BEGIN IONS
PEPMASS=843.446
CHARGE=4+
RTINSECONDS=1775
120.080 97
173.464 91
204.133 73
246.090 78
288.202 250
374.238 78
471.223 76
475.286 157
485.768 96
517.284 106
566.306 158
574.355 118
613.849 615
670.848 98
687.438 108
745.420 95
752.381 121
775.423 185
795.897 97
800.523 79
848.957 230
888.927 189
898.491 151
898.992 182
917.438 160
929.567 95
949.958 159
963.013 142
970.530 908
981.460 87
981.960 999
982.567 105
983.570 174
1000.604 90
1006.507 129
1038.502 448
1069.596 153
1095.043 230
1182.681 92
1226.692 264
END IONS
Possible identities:
#1 (tmt)-SM(ox)GDK(tmt)EAFYSADGEILIVPQTGALDIR, probable, 90%
Modified residues: a TMT 6/10/11-plex tag on the N-terminus, oxidation on M2 and a TMT 6/10/11-plex tag on K5 | Chemical formula: C143[13C]8H242N34[15N]2O48S | Theoretical neutral mass: 3369.7532 Da | Explained intensity: 52% | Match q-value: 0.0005 | Protein's organism: Chaetomium thermophilum
Marked peaks:
m/z 288.202: y2
m/z 745.420: y7
m/z 970.530: y9
m/z 485.768: y9++
m/z 1069.596: y10
m/z 1182.681: y11
m/z 670.848: b8++
m/z 752.381: b9++
m/z 795.897: b10++
m/z 888.927: b12++
m/z 917.438: b13++
m/z 981.960: b14++
m/z 1038.502: b15++
m/z 1095.043: b16++
m/z 120.080: imm. F

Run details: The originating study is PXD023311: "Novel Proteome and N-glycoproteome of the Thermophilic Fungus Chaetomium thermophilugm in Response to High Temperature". The sample comes from Thermochaetoides thermophila. Recorded for this sample: strain: CGMCC 3.17990; material: mycelium; medium: CCM medium; time: 3 days growth; temperature: 30, 50 and 55 °C mixed in one TMT set; fraction: 16. The digesting enzyme was trypsin. The measurements used Q Exactive Plus as the mass spectrometer and HCD for fragmentation.